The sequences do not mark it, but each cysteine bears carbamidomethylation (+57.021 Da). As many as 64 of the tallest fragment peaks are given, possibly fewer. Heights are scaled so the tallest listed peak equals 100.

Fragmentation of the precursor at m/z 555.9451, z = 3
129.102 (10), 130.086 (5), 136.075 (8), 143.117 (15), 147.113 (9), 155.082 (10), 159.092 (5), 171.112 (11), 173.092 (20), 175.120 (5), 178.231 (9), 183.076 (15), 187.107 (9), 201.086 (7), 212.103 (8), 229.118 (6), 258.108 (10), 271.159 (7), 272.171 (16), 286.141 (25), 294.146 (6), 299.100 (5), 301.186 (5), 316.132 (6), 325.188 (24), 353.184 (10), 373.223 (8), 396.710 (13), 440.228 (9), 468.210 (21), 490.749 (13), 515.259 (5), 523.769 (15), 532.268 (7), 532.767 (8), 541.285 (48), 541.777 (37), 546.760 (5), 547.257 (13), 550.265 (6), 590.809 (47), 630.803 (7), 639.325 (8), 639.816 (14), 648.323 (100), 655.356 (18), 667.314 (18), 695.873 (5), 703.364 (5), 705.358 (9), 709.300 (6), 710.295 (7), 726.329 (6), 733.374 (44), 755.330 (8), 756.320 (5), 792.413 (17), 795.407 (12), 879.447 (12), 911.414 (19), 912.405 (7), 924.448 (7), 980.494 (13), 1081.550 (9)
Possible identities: {"EAGLDVTTSHNPATPR": 0.99}
Mods: none | Elemental formula: C69H112N22O26 | Calculated monoisotopic mass: 1664.8118 Da | Mass error: +1.0 ppm | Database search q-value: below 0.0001 | Neutral mass: 1664.813 Da | Residues whose order the peaks leave open: E1-A2, P12-A13
Peaks accounted for: 175.120: y1 +R | 272.171: y2 +P | 373.223: y3 +T | 271.159: y5 2+ +PA | 655.356: y6 +N | 792.413: y7 +H | 396.710: y7 2+ | 879.447: y8 +S | 440.228: y8 2+ | 980.494: y9 +T | 490.749: y9 2+ | 1081.550: y10 +T | 590.809: y11 2+ +V | 648.323: y12 2+ +D | 733.374: y14 2+ +GL | 201.086: b2 +EA | 258.108: b3 +G | 532.268: y10-H2O 2+ | 532.767: y10-NH3 2+ | 639.325: y12-H2O 2+ | 639.816: y12-NH3 2+ | 183.076: b2-H2O | 353.184: b4-H2O | 468.210: b5-H2O | 173.092: a2 | 550.265: parent-NH3 3+ | 143.117: int. GL-CO | 171.112: int. GL | 212.103: int. NP | 229.118: int. LD | 286.141: int. GLD

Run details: Digestion protease: trypsin. Spectra were acquired by HCD fragmentation; the instrument was Orbitrap Fusion Lumos.